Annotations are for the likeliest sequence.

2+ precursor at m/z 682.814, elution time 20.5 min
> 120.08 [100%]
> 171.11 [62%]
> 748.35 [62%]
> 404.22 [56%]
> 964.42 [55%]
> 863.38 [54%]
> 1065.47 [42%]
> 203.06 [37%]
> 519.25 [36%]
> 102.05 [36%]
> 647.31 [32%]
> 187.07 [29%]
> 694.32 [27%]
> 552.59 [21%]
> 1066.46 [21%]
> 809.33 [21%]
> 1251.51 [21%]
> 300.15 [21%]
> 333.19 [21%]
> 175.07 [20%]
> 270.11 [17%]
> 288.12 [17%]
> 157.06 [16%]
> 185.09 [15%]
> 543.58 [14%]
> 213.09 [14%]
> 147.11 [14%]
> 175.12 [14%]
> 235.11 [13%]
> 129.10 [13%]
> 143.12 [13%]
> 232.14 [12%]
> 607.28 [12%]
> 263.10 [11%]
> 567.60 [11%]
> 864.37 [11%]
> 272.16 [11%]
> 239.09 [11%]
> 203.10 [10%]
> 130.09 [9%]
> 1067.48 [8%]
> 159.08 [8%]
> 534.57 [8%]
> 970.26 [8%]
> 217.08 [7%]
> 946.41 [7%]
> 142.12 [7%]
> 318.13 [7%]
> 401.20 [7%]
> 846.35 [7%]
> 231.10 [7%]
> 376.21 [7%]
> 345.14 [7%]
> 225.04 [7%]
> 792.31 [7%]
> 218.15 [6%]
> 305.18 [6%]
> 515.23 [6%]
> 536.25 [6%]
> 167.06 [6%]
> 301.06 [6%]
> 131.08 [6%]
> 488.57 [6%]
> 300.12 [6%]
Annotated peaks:
imm E	102.05
TG-CO internal	131.08
a2	143.12
TG internal	159.08
b2	171.11
y1	175.12
TT-H2O internal	185.09
GE internal	187.07
TT internal	203.10
ET-H2O internal	213.09
TD internal	217.08
ET internal	231.10
y2	232.14
GET-H2O internal	270.11
a3	272.16
GET internal	288.12
b3	300.15
TTD internal	318.13
y3	333.19
DTQ internal	345.14
b4	401.20
y4	404.22
y5	519.25
y6	647.31
y7	748.35
y8-NH3	846.35
y8	863.38
y9-H2O	946.41
y9	964.42
y10	1065.47
Matches:
* LGETTDTQDATGR (confidence 99%)
PTMs: none | Elemental formula: C53H89N17O25 | Cleavages seen: 11 of 12 | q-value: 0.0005 | From protein: tRNA pseudouridine synthase B (truB, A0A0K2GIZ8) | Location: 92-104 | Precursor neutral mass: 1363.613 Da | Residues whose order the peaks leave open: L1-G2

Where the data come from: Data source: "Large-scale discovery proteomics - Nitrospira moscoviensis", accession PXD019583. The sample material stems from Nitrospira moscoviensis. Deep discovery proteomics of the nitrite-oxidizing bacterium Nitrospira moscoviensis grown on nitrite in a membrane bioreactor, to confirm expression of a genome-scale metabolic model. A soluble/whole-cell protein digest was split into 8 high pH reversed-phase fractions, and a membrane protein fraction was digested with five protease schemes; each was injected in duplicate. Recorded for this sample: run type: fraction series; strain: M-1; genome: NZ_CP011801.1; material: cells; medium: NOB mineral salts medium with nitrite; setting: membrane bioreactor, steady state; extract: soluble protein fraction, high pH reversed-phase fractionated; fraction: high pH fraction 1. Proteins were cut into peptides with trypsin. Acquisition was done on Q Exactive.